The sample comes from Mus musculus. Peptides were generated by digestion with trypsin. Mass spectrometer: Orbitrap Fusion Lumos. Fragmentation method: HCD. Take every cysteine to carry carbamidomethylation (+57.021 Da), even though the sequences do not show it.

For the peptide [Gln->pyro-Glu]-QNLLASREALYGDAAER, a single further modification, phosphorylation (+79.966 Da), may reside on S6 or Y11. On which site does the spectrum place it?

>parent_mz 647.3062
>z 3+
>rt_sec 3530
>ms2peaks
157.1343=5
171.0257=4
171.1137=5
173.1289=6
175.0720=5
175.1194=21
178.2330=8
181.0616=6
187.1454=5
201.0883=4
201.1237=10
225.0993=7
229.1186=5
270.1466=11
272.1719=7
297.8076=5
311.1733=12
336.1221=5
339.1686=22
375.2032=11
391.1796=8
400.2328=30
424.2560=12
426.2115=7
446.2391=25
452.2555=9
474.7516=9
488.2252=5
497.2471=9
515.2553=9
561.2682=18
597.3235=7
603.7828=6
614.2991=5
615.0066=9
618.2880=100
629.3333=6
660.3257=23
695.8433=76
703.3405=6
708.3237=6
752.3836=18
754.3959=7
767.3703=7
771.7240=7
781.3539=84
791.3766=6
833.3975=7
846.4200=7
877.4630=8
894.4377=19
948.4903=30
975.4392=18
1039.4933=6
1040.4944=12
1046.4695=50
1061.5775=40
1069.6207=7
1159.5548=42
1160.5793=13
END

The site is S6, that is, [Gln->pyro-Glu]-QNLLAS[Phospho]REALYGDAAER. The observation of y7 at 781.3539, b9 at 1046.4695 and b10 at 1159.5548 is consistent with S6 and inconsistent with Y11.

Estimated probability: 0.99
Peak labels:
y6	618.2880
y7	781.3539
y13-H3PO4(2+)	695.8433
b9	1046.4695
b10	1159.5548
b10-H3PO4	1061.5775
b9-H3PO4	948.4903
y4	446.2391
y12-H3PO4(2+)	660.3257
b3	339.1686
y1	175.1194
y8	894.4377
y14-H3PO4(2+)	752.3836
y5	561.2682
b8	975.4392
a4	424.2560
a3	311.1733
y3	375.2032
b9-H3PO4(2+)	474.7516
b4	452.2555
y7(2+)	391.1796
b8-H3PO4	877.4630
b8(2+)	488.2252
internal-YGD	336.1221
internal-EA	201.0883